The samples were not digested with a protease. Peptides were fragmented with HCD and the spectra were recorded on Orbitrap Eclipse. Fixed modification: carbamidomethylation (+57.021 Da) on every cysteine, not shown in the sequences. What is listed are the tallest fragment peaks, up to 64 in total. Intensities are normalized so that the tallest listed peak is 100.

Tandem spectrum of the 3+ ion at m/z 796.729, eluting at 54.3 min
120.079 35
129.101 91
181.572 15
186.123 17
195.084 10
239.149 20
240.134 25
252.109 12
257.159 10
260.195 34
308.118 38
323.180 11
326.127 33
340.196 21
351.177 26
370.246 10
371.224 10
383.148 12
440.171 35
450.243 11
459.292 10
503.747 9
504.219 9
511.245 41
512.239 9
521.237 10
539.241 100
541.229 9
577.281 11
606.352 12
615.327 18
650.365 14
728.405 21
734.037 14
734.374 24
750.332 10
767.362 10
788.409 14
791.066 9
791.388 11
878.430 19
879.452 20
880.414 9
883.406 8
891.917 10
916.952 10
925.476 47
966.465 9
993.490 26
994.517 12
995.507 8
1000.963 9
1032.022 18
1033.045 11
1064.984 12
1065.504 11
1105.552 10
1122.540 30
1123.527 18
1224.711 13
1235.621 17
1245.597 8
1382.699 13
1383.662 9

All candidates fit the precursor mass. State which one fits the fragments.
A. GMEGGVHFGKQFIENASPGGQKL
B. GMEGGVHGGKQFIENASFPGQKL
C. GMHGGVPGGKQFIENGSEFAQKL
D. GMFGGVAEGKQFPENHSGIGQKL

(C)
Matched b and y fragment ions: 3 for A, 3 for B, 21 for C and 3 for D.

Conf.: near certain
Fragment annotation: 120.079 is imm(F); 186.123 is internal-GK; 252.109 is internal-HGG; 257.159 is internal-KQ; 260.195 is y2; 308.118 is b3-H2O; 326.127 is b3; 340.196 is internal-PGGK; 351.177 is internal-HGGV; 370.246 is y3-H2O; 371.224 is y3-NH3; 383.148 is b4; 440.171 is b5; 459.292 is y4; 503.747 is b11^2; 511.245 is a6; 521.237 is b6-H2O; 539.241 is b6; 577.281 is b12^2; 606.352 is y5; 615.327 is internal-PGGKQF; 734.037 is y21^3; 734.374 is y21^3 13C; 750.332 is b9; 791.066 is prec-NH3^3; 878.430 is b10; 879.452 is y8; 883.406 is b18-NH3^2; 891.917 is b18^2; 916.952 is y17-NH3^2; 925.476 is y17^2; 993.490 is y9; 994.517 is y19-H2O^2; 1000.963 is b20^2; 1032.022 is y20^2; 1064.984 is b21^2; 1122.540 is y10; 1235.621 is y11; 1382.699 is y12